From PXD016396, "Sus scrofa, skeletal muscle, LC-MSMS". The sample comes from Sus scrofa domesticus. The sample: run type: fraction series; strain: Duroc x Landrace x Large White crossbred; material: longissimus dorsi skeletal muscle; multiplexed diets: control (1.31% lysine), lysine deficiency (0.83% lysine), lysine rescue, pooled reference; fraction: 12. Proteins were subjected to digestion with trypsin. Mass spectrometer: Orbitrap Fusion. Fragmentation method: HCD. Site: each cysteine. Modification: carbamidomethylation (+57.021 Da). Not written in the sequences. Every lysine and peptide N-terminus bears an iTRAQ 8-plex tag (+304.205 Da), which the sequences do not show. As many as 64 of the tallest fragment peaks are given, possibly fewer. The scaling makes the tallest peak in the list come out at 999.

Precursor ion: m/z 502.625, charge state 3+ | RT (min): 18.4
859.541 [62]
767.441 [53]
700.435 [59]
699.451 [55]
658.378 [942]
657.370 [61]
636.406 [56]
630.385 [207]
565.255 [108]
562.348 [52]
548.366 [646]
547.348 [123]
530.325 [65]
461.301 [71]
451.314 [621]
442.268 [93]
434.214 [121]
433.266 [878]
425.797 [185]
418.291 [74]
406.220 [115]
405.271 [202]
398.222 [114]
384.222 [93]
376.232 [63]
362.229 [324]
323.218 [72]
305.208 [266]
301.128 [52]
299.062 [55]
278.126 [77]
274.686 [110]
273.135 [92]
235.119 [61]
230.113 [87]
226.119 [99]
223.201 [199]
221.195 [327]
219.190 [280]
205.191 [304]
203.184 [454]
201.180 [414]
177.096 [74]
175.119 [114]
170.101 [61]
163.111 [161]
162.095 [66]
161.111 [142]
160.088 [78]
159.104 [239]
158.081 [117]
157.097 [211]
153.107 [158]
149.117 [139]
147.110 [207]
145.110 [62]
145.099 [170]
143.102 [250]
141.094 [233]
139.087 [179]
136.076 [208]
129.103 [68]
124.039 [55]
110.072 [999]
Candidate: GAPQHYPK
Confidence: 99%
Modifications: only the fixed ones | Matched intensity: 47% | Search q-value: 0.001
Matched peaks: imm. H = 110.072 | imm. Y = 136.076 | internal PQ = 226.119 | y2++ = 274.686 | internal HY = 301.128 | whole tag = 305.208 | b1 = 362.229 | b5++ = 398.222 | a2 = 405.271 | b2 = 433.266 | internal APQH = 434.214 | y1 = 451.314 | b3 = 530.325 | y2 = 548.366 | a4 = 630.385 | b4 = 658.378